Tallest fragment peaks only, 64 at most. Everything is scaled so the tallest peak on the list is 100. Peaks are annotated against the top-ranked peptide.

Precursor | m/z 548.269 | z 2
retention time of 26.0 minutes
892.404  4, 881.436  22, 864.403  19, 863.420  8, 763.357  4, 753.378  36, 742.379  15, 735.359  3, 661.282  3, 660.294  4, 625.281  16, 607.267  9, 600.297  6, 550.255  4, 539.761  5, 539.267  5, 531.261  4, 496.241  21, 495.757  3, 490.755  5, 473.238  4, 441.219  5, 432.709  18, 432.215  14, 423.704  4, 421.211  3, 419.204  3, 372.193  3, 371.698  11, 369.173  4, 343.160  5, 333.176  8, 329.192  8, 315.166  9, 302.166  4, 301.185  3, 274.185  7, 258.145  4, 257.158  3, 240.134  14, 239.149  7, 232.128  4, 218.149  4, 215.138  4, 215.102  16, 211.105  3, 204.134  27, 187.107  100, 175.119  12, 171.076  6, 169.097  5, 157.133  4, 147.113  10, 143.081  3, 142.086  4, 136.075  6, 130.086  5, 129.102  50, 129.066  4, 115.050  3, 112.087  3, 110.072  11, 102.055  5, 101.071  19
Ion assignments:
101.071: immonium Q
102.055: immonium E
129.102: y1-H2O
130.086: y1-NH3
136.075: immonium Y
147.113: y1
187.107: a2
215.102: b2
240.134: int KE-H2O
257.158: int QK
258.145: int KE
315.166: a3
333.176: y2
343.160: b3
421.211: int KEY
432.215: y6-H2O²⁺
432.709: y6-NH3²⁺
441.219: y6²⁺
490.755: y7²⁺
496.241: y3
539.267: precursor-H2O²⁺
539.761: precursor-NH3²⁺
600.297: b5
607.267: y4-H2O
625.281: y4
735.359: y5-H2O
753.378: y5
763.357: b6
863.420: y6-H2O
864.403: y6-NH3
881.436: y6
Proposed peptide: DVQKEYE[Carbamidomethyl]K
Estimated probability: 0.65
Other candidates: DVQKEYEK[Carbamidomethyl] [0.05]
Localization is not certain.
Measured neutral mass: 1094.523 Da

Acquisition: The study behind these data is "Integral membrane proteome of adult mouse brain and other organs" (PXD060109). The sample was obtained from Mus musculus. Sample details: genotype: wild type; material: bladder; extract: integral membrane fraction (carbonate-extracted); time: adult. The protein sample was treated with trypsin for digestion.